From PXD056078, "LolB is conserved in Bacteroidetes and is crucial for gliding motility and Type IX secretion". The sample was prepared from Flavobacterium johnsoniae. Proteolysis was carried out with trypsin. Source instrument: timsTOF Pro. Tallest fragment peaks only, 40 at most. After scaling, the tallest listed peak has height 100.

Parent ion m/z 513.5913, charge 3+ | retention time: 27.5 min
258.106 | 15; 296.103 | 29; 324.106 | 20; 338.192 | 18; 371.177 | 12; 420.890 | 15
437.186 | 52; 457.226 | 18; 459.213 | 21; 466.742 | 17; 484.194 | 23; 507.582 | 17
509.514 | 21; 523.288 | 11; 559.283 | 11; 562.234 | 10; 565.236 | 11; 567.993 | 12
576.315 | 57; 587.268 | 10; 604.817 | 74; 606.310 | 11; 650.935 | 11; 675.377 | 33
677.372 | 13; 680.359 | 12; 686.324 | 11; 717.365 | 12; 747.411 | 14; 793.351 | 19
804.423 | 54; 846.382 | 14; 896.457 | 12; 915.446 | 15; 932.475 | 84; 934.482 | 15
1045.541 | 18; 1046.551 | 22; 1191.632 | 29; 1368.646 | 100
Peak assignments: 1368.646 = y11, 932.475 = y8, 604.817 = y10^2+, 576.315 = y5, 804.423 = y7, 437.186 = IC[Carbamidomethyl]Y internal, 675.377 = y6, 338.192 = y6^2+, 466.742 = y8^2+, 507.582 = p-H2O^3+, 915.446 = y8-NH3, 258.106 = QE internal, 846.382 = b7-H2O, 559.283 = y5-NH3, 523.288 = y9^2+
Candidate sequences:
- GIC[Carbamidomethyl]YLQEVGTDKR, 99%
Mods: carbamidomethylation on C3
Backbone bonds with an ion: 7 of 12
Taxon: Flavobacterium johnsoniae
Order not fixed by the main ion series: G1-I2, G9-R13